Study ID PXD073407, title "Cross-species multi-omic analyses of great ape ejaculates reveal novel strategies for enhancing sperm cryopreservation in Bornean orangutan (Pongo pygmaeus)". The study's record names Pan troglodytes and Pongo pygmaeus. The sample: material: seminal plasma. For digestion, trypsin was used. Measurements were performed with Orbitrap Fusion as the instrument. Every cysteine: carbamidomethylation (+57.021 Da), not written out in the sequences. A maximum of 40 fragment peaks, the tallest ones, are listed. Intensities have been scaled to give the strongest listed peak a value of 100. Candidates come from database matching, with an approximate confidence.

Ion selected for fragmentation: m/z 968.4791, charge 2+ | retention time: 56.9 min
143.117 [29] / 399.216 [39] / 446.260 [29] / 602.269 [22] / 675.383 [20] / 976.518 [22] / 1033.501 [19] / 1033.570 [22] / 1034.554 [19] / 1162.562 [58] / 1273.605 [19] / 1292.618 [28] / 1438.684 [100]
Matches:
1. AVLDVFEEGTEASAATAVR	90%
Formula: C83H134N22O31; Calculated monoisotopic mass: 1934.9585 Da; Precursor mass error: -7.7 ppm; Explained intensity: 67%; Backbone bonds with an ion: 5 of 18; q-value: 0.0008; Precursor neutral mass: 1934.944 Da; Order not fixed by the main ion series: A1-D4, F6-E7, E8-G9, T10-A12, S13-R19
Peak annotations:
143.117 [29] [a2] / 399.216 [39] [b4] / 446.260 [29] [unknown] / 602.269 [22] [unknown] / 675.383 [20] [y7] / 976.518 [22] [y10] / 1033.501 [19] [unknown] / 1033.570 [22] [unknown] / 1034.554 [19] [unknown] / 1162.562 [58] [y12] / 1273.605 [19] [y13-H2O] / 1292.618 [28] [unknown] / 1438.684 [100] [y14]